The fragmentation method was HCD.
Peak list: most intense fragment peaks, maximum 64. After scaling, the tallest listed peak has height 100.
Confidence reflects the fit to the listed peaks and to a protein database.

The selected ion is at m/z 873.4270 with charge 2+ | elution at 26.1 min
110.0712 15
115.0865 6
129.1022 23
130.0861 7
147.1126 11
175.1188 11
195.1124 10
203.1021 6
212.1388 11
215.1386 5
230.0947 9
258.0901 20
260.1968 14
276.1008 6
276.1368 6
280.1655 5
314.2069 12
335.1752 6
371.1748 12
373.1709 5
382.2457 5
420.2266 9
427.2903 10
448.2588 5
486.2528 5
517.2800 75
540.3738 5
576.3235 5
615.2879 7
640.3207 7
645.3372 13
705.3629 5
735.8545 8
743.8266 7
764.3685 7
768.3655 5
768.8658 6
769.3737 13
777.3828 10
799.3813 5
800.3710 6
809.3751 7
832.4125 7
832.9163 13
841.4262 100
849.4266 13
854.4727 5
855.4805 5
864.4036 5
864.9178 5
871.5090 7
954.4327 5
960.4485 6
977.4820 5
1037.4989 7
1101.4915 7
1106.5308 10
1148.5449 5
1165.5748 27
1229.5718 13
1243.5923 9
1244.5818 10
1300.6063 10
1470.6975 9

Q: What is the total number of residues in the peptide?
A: Number of residues: 16.

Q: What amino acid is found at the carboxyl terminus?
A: Lysine, symbol K.

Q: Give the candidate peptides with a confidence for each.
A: KM(ox)GLGHEQGFGAPC(cam)LK [0.99]

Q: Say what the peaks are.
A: imm H at 110.0712, y1-H2O at 129.1022, y1-NH3 at 130.0861, y1 at 147.1126, b2-CH4SO at 212.1388, int. PC(cam)-CO at 230.0947, int. PC(cam) at 258.0901, y2 at 260.1968, b2 at 276.1368, int. PC(cam)L at 371.1748, b4-CH4SO at 382.2457, y3 at 420.2266, y4 at 517.2800, b6-CH4SO at 576.3235, b12^2 at 615.2879, b6 at 640.3207, y6 at 645.3372, b7-CH4SO at 705.3629, y14^2 at 735.8545, b14^2 at 743.8266, b7 at 769.3737, y15-CH4SO^2 at 777.3828, b15^2 at 800.3710, y15^2 at 809.3751, precursor-CH4SO^2 at 841.4262, y8 at 849.4266, precursor-NH3^2 at 864.9178, b9 at 954.4327, y9-NH3 at 960.4485, y9 at 977.4820, y10 at 1106.5308, b12-CH4SO at 1165.5748, b12 at 1229.5718, y11 at 1243.5923, y12 at 1300.6063, y14 at 1470.6975

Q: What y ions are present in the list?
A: y1, y2, y3, y4, y6, y8, y9, y10, y11, y12, y14 and y15.

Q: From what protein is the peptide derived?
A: Testin (TES, Q9UGI8), residues 9 to 24.

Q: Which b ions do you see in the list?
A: b2, b6, b7, b9, b12, b14 and b15.

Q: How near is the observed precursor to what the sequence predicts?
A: The theoretical m/z is 873.4267, which gives an error of +0.3 ppm.